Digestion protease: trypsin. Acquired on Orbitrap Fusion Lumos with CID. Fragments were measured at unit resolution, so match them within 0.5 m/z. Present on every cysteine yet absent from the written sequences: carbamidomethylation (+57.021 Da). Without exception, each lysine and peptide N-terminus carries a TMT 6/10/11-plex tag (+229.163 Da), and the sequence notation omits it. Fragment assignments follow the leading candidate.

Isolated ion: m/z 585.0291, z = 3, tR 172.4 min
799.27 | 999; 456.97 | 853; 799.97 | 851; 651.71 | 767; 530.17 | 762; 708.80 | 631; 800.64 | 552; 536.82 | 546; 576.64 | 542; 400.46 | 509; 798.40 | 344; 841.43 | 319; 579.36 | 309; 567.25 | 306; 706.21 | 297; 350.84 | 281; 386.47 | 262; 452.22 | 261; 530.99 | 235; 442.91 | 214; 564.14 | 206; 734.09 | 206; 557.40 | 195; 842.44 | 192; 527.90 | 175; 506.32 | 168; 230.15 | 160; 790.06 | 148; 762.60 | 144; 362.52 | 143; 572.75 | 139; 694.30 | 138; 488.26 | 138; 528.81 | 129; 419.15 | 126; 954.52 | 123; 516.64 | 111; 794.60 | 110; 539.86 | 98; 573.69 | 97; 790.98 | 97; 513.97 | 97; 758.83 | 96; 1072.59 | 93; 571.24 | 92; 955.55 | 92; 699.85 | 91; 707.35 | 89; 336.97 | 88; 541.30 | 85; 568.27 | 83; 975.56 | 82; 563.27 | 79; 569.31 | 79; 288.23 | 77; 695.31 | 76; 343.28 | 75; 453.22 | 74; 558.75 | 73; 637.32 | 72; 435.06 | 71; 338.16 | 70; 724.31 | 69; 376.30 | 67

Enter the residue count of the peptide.
Number of residues: 10.

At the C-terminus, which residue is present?
R (arginine).

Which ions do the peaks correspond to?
{"452.22": "y3", "694.30": "y5", "841.43": "y6", "954.52": "y7", "706.21": "y9 2+", "343.28": "b1", "350.84": "b2 2+", "400.46": "b3 2+", "456.97": "b4 2+", "530.17": "b5 2+", "651.71": "b7 2+", "708.80": "b8 2+", "790.06": "b9 2+", "435.06": "y3-NH3", "563.27": "y4-H2O", "579.36": "precursor-H2O 3+", "453.22": "y3 13C", "695.31": "y5 13C", "842.44": "y6 13C", "955.55": "y7 13C"}

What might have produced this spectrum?
LKVIFLENYR [99%]

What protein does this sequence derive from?
Glycogen phosphorylase, liver form (Pygl, P09811), residues 641 to 650.

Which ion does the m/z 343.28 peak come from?
mz=343.28; ion=b1; description=the first residue (L), charge 1+

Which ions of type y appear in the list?
y3, y5, y6, y7 and y9.